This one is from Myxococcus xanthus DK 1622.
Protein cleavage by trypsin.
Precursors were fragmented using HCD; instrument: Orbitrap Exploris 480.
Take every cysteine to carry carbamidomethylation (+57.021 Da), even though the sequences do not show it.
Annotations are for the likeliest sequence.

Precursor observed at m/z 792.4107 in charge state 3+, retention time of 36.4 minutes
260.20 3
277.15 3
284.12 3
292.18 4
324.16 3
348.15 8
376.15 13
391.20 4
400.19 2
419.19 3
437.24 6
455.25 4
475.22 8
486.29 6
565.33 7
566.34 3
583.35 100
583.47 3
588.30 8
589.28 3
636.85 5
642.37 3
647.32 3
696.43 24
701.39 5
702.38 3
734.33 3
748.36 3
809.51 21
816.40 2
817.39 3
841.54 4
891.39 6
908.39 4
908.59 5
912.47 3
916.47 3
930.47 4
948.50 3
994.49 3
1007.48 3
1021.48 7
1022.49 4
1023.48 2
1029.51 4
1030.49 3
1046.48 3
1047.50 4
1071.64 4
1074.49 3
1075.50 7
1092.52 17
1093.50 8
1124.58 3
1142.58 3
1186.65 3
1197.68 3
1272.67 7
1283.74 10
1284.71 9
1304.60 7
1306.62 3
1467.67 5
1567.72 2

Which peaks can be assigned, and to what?
260.20 → y2
486.29 → y4
583.35 → y5
292.18 → y5++
696.43 → y6
809.51 → y7
908.59 → y8
1071.64 → y9
1186.65 → y10
1283.74 → y11
642.37 → y11++
277.15 → b2
391.20 → b3
647.32 → b6
748.36 → b7
908.39 → b8
1021.48 → b9
1092.52 → b10
1304.60 → b12
1467.67 → b13
565.33 → y5-H2O
948.50 → y17-H2O++
1074.49 → b10-H2O
1075.50 → b10-NH3
284.12 → int APD
324.16 → int PPE
376.15 → int PDY
437.24 → int IPPE
475.22 → int PDYV
588.30 → int PDYVL
701.39 → int PDYVLI

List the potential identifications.
YLNAGQTCIAPDYVLIPPELK
Confidence: fairly confident, 90%

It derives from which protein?
Aldehyde dehydrogenase (MXAN_6986, Q1CWX3), residues 250 to 270.

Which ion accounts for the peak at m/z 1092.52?
m/z 1092.52 is identified as b10, representing the first 10 residues (YLNAGQTCIA), charge 1+.

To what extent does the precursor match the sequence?
Using the theoretical m/z of 792.4154, one obtains an error of -5.9 ppm.